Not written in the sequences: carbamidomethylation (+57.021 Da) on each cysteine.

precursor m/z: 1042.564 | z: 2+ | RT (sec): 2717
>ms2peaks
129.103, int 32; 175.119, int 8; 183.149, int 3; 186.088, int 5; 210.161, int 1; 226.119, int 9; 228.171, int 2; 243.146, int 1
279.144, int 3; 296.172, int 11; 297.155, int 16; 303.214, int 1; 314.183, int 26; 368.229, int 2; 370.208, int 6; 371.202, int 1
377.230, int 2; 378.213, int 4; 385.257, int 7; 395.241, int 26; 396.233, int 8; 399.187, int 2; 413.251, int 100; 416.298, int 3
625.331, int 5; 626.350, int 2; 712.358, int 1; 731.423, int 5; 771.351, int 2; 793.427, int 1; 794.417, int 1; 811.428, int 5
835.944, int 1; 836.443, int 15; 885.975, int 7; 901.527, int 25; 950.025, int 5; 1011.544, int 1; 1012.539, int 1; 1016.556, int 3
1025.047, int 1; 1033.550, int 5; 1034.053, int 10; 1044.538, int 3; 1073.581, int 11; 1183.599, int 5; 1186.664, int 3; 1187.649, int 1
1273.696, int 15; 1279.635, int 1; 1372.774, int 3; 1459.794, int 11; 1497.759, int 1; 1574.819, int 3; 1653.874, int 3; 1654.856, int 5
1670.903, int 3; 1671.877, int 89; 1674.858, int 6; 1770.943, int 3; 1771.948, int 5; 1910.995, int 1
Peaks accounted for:
175.119 → y1 +R
303.214 → y2 +K
416.298 → y3 +L
731.423 → y5 +WE
901.527 → y7 +GI
1016.556 → y8 +N(+0.98)
1073.581 → y9 +G
1186.664 → y10 +L
1273.696 → y11 +S
1372.774 → y12 +V
1459.794 → y13 +S
1574.819 → y14 +D
1671.877 → y15 +P
836.443 → y15^2
1770.943 → y16 +V
885.975 → y16^2
950.025 → y17^2 +K
186.088 → b2 +AN
314.183 → b3 +K
413.251 → b4 +V
625.331 → b6 +PD
712.358 → b7 +S
811.428 → b8 +V
1011.544 → b10 +SL
1183.599 → b12 +GN(+0.98)
1653.874 → y15-H2O
1654.856 → y15-NH3
296.172 → b3-H2O
297.155 → b3-NH3
395.241 → b4-H2O
793.427 → b8-H2O
385.257 → a4
1033.550 → p-H2O^2
1034.053 → p-NH3^2
228.171 → int(KV)
243.146 → int(NK)
399.187 → int(VPDS)
1012.539 → b10 13C
1771.948 → y16 13C
Best match: ANKVPDSVSLGN(+0.98)GIWELKR
Est. probability: 0.99
Also possible: none close
Modifications: deamidation on N12
Chemical formula: C92H150N26O29
Monoisotopic mass: 2083.1062 Da
Backbone bonds with an ion: 15 of 18
Protein's organism: Homo sapiens

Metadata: The sample material stems from Homo sapiens. Digestion of the proteins employed trypsin. The fragmentation method was HCD.